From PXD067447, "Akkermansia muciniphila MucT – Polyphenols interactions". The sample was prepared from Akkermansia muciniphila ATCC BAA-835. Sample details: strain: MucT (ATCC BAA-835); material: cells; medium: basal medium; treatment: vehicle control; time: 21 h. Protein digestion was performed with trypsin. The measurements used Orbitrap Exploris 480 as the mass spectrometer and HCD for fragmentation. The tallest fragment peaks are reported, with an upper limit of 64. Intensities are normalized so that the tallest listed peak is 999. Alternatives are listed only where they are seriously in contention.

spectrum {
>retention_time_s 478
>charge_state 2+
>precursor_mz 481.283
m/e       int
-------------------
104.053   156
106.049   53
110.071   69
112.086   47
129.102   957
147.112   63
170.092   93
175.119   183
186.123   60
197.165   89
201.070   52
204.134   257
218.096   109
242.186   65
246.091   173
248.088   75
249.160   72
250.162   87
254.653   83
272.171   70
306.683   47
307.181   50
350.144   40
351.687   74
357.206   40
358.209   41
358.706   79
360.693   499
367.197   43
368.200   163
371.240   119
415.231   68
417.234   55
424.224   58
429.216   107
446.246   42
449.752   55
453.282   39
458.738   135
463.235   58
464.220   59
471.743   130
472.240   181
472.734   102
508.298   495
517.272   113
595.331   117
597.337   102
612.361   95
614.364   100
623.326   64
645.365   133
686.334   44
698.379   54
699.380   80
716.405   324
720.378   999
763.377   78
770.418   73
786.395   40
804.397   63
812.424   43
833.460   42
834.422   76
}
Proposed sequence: KIPDHPVR
Assignment confidence: confident
Lower-ranked matches: none close
Mods: none
Chemical formula: C43H72N14O11
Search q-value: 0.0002
Protein: Release factor glutamine methyltransferase (prmC, B2ULA0)
Location: 108-115
Residues whose order the peaks leave open: P6-V7
Fragment assignments:
y6	720.38
y6++	360.69
y4	508.30
y1	175.12
y3	371.24
y4++	254.65
y6-H2O++	351.69
b7-NH3	770.42
immonium H	110.07
b2	242.19
y5	623.33
y7++	417.23
immonium R-NH3	112.09
y7	833.46
int. PDH	350.14